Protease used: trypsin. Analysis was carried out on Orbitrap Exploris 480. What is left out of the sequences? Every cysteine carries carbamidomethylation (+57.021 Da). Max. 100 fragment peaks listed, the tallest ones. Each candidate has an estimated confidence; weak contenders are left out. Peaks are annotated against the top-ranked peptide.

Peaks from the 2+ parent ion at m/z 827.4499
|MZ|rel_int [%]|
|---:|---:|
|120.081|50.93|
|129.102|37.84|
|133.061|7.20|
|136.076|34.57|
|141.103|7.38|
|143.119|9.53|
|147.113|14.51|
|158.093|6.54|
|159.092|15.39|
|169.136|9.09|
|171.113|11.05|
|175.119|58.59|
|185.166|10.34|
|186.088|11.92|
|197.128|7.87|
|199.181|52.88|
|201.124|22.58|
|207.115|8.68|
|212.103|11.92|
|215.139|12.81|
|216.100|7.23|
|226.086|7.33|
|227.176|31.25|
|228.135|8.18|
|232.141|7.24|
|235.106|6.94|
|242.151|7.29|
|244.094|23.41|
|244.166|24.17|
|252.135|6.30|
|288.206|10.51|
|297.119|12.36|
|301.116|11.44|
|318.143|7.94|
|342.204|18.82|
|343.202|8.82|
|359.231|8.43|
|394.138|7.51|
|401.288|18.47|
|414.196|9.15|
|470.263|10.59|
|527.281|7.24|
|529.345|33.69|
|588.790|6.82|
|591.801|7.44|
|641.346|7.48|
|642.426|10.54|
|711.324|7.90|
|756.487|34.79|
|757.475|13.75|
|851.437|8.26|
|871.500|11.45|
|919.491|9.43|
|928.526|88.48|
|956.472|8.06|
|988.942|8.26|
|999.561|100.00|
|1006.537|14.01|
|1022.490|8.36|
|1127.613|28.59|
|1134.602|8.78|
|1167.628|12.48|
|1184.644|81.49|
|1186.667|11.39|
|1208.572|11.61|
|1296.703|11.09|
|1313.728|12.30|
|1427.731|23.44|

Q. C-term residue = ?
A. Residue: arginine (R).

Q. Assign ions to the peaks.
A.
175.119 → y1
288.206 → y2
401.288 → y3
529.345 → y5
642.426 → y6
871.500 → y8
928.526 → y9
999.561 → y10
1127.613 → y11
1184.644 → y12
1427.731 → y14
227.176 → b2
342.204 → b3
470.263 → b4
527.281 → b5
158.093 → y1-NH3
1167.628 → y12-NH3
199.181 → a2
143.119 → internal IG-CO
171.113 → internal IG
186.088 → internal QG
216.100 → internal DQ-CO
228.135 → internal NI
242.151 → internal IGA
244.094 → internal DQ
301.116 → internal DQG

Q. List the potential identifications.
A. LLDQGQAGDNIGALIR
Probability correct: 0.99

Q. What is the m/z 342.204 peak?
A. The identity of the m/z 342.204 peak is b3: the first 3 residues (LLD), charge 1+.